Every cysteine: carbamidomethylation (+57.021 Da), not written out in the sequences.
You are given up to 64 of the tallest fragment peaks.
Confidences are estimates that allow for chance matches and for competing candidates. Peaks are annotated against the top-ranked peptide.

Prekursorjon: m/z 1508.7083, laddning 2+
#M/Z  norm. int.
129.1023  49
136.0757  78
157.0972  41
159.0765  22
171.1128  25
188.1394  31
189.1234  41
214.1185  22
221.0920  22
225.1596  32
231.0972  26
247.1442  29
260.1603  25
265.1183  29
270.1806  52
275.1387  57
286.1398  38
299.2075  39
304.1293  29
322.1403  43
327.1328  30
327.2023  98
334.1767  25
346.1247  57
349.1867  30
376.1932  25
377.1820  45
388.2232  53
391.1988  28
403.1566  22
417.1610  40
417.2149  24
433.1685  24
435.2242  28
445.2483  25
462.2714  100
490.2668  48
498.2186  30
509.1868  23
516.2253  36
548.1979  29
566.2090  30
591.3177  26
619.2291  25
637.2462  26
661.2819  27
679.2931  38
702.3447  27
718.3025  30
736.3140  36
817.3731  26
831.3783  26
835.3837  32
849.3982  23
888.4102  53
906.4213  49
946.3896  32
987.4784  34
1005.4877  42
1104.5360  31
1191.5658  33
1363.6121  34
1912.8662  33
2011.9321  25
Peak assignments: y2 +GI = 189.12 | y3 +A = 260.16 | y14 = 1363.61 | y20 = 2011.93 | b2 +GV = 157.10 | b3 +L = 270.18 | b4 +G = 327.20 | b5 +Y = 490.27 | b6 +T = 591.32 | b8 +ED = 835.38 | b9 +A = 906.42 | b10 +V = 1005.49 | b19 = 1912.87 | y2-18 = 171.11 | b7-18 = 702.34 | b8-18 = 817.37 | b9-18 = 888.41 | b10-18 = 987.48 | a2 = 129.10 | a4 = 299.21 | a5 = 462.27 | internal DAV = 286.14 | internal GYT-18 = 304.13 | internal GYT = 322.14 | internal LGY = 334.18 | internal TED = 346.12 | internal TEDA = 417.16 | internal LGYT = 435.22 | internal YTED = 509.19 | immonium Y = 136.08
Peptide candidates: {"GVLGYTEDAVVSSDFLGDSHSSIFDASAGI": "90%"}
Chemical formula: C132H198N32O49
Theoretical neutral mass: 3015.3985 Da
Backbone bonds with an ion: 12 of 29
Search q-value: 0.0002
Source protein: Glyceraldehyde-3-phosphate dehydrogenase 3 (TDH3, P00359)
Residues: 270-299
Precursor neutral mass: 3015.402 Da

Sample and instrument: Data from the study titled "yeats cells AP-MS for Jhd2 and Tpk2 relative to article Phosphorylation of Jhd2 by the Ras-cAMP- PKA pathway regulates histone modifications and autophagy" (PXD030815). Species: Saccharomyces cerevisiae. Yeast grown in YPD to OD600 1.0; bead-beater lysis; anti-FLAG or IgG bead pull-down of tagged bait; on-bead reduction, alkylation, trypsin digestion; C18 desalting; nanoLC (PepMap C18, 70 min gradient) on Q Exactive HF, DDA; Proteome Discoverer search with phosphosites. Recorded for this sample: material: affinity-purified protein complexes from cell lysate; medium: YPD rich medium; time: grown to OD600 1.0; extract: anti-FLAG or IgG bead affinity purification, on-bead trypsin digest. Digest: trypsin. Instrument: Q Exactive HF (fragmentation by HCD).